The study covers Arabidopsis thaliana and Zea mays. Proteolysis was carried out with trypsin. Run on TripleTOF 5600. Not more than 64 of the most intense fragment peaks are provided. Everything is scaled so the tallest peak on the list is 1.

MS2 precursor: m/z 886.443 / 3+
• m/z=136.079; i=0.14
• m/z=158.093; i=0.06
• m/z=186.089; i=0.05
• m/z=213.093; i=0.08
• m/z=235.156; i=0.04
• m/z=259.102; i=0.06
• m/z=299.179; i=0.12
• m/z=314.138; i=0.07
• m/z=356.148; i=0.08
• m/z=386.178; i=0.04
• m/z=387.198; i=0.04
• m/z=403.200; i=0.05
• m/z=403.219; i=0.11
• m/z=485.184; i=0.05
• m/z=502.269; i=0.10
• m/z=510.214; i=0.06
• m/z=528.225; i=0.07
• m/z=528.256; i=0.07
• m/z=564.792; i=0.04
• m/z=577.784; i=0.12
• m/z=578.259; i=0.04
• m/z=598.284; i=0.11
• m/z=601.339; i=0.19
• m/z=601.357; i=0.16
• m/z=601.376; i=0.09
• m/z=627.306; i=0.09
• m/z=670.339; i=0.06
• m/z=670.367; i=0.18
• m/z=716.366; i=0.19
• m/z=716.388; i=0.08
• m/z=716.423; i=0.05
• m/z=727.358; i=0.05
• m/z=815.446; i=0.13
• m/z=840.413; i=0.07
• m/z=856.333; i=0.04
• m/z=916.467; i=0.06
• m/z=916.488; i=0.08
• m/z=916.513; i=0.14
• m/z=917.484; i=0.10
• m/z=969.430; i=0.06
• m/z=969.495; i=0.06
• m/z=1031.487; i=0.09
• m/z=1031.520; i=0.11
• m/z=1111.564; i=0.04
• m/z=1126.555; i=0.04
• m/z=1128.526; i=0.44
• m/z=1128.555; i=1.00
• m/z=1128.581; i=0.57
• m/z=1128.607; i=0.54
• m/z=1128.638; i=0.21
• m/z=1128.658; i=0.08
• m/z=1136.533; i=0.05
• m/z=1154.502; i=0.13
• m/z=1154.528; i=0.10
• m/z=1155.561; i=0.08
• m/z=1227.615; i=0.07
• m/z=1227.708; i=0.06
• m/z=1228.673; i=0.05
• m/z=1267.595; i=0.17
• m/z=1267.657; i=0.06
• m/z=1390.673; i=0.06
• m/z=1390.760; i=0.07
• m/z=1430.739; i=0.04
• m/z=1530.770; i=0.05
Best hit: NALKNEPEEELYVPDTVDVVGGNR
Probability correct: 99%
Other candidates: none close
Formula: C114H181N31O42; Calculated monoisotopic mass: 2656.2980 Da; Matched intensity: 41%; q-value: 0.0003; Residues the ladder does not order: N1-A2, K4-E6, P7-E10, G21-R24
Annotation:
158.093: a2
186.089: b2
299.179: b3
314.138: int(PDT)
356.148: int(EPE)
386.178: y4-NH3
403.200: y4
485.184: int(EPEE)
502.269: y5
528.225: int(PDTVD)
564.792: y11²⁺
577.784: b10²⁺
601.339: y6
670.339: b6
716.366: y7
815.446: y8
916.488: y9
1031.520: y10
1111.564: y11-NH3
1128.555: y11
1136.533: b10-H2O
1154.528: b10
1227.615: y12
1267.595: b11
1390.673: y13